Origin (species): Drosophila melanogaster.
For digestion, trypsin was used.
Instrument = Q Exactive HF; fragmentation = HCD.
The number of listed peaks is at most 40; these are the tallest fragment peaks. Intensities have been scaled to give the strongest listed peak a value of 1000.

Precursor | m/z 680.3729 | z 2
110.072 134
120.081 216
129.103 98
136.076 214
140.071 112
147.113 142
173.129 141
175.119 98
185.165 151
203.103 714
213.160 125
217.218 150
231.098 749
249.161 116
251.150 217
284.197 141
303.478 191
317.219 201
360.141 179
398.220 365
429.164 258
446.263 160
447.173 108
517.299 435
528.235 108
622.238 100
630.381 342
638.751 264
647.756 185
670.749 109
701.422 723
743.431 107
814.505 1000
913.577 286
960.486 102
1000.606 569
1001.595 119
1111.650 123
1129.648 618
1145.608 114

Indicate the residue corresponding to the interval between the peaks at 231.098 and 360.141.
Gap of 129.043 observed, consistent with residue mass 129.043 for glutamate (E).

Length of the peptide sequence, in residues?
Residues: 13.

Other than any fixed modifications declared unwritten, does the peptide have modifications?
Nope.

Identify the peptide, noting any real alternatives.
1. TEESVLAIAEGLK: confident, 99%

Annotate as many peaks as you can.
129.10 (y1-H2O), 147.11 (y1), 185.17 (int. VL-CO), 203.10 (a2), 213.16 (int. VL), 231.10 (b2), 284.20 (int. VLA), 317.22 (y3), 360.14 (b3), 429.16 (b4-H2O), 446.26 (y4), 447.17 (b4), 517.30 (y5), 528.24 (b5-H2O), 630.38 (y6), 701.42 (y7), 814.51 (y8), 913.58 (y9), 1000.61 (y10), 1129.65 (y11)